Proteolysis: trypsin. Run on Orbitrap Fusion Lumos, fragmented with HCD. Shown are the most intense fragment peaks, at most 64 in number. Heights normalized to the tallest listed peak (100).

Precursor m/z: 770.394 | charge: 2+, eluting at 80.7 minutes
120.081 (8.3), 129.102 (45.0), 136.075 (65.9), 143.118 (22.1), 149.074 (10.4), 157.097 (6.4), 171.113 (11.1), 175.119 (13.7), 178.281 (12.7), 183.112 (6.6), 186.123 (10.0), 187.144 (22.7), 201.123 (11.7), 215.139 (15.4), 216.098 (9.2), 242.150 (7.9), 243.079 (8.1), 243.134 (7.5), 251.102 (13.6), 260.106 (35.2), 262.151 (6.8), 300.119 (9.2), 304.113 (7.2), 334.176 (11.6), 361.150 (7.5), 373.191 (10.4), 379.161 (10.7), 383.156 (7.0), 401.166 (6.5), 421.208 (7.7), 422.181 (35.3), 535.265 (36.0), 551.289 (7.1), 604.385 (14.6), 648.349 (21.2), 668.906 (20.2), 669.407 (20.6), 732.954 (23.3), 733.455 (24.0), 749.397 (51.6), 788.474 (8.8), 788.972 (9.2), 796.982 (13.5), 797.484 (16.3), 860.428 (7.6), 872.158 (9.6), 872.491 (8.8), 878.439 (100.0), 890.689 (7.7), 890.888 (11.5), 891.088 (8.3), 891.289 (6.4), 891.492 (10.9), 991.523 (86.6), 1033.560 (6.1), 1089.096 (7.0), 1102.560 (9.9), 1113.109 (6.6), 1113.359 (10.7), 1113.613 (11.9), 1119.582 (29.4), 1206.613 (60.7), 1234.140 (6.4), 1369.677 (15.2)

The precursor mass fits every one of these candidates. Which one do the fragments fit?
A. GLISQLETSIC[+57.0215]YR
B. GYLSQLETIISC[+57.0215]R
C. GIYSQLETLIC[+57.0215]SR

C fits best. Matched b and y ions: 3 for A, 11 for B and 14 for C.

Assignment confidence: near certain
Interpreted peaks: 878.439 is y7; 991.523 is y8; 136.075 is immonium Y; 1206.613 is y10; 749.397 is y6; 535.265 is y4; 422.181 is y3; 1119.582 is y9; 187.144 is int TL-CO; 143.118 is a2; 648.349 is y5; 215.139 is int TL; 1369.677 is y11; 175.119 is y1; 251.102 is int YS; 334.176 is b3; 171.113 is b2; 379.161 is int YSQ; 1102.560 is y9-NH3; 216.098 is int SQ; 242.150 is int QL; 421.208 is b4; 860.428 is y7-H2O; 243.134 is int LE; 361.150 is int YSQ-H2O; 551.289 is y9-H2O^2; 262.151 is y2